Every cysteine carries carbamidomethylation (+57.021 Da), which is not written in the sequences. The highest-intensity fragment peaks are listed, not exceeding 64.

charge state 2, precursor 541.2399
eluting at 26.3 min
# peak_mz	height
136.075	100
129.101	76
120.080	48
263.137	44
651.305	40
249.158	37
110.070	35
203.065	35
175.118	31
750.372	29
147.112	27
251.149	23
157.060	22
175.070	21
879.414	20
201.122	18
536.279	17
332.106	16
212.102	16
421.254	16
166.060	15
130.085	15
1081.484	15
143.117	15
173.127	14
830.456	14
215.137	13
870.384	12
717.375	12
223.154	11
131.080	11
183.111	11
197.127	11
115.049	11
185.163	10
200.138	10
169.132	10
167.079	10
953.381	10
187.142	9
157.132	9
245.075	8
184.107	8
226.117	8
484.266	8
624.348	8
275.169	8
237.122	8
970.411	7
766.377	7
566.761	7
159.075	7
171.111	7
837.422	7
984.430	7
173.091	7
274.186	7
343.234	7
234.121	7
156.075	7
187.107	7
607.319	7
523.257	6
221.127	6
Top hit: SDEVDDFVR (confidence 99%)
Modifications: none
Molecular formula: C45H68N12O19
Calculated monoisotopic mass: 1080.4724 Da
Precursor error: -6.6 ppm
Matched intensity: 26%
Bond coverage: 7 of 8
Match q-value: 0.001
Residues the ladder does not order: S1-D2
Fragment annotation:
Imm-F 120.080
a2 175.070
y1 175.118
b2 203.065
y2 274.186
b3 332.106
y3 421.254
y4 536.279
y5 651.305
y6 750.372
y7 879.414

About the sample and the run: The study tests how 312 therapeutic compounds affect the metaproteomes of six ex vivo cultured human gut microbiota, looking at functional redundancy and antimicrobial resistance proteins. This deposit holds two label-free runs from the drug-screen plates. Recorded for this sample: organism: human gut metagenome; material: feces (ex vivo cultured gut microbiota). Cleavage enzyme: trypsin. Fragmentation by HCD; spectra measured on Orbitrap Exploris 480.